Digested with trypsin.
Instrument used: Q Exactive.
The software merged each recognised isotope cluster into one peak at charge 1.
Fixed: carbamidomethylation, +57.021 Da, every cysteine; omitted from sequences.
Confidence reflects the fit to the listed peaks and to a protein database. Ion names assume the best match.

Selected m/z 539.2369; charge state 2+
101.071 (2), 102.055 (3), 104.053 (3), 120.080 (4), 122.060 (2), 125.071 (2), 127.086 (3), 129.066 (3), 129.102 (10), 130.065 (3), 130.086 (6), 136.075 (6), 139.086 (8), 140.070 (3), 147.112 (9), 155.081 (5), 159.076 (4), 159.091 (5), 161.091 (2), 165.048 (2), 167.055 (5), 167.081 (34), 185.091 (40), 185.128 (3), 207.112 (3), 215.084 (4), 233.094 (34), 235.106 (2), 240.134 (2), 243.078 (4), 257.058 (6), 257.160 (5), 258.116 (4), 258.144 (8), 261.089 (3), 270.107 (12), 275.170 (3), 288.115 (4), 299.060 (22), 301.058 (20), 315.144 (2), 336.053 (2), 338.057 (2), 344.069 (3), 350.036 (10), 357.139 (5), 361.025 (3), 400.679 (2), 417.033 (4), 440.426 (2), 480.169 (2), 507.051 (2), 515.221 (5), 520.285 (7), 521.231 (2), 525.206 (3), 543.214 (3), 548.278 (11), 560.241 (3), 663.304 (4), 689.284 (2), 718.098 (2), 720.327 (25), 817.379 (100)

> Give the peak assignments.
y7: 817.379
a2: 233.094
y6: 720.327
int. PGD: 270.107
y4: 548.278
y1-H2O: 129.102
y1: 147.112
y2-NH3: 258.144
y1-NH3: 130.086
int. PG: 155.081
imm(W): 159.091
y2-H2O: 257.160
int. PGDS: 357.139
y5: 663.304
b2-H2O: 243.078
int. PG-CO: 127.086
b2: 261.089
imm(M): 104.053
int. PGDSW: 543.214
y2: 275.170
a1: 102.055
int. WQ: 315.144
imm(Q): 101.071
y7-NH3²⁺: 400.679

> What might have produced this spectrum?
EMPGDSWQK (prob. 99%)

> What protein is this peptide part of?
Alpha-mannosidase (DASC09_052720, A0AAV5QSU6, Saccharomycopsis crataegensis), residues 239 to 247.

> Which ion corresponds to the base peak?
You are looking at y7 at m/z 817.379, which corresponds to the last 7 residues (PGDSWQK), charge 1+.

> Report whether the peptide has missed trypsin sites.
Missed sites: 0.

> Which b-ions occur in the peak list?
b2.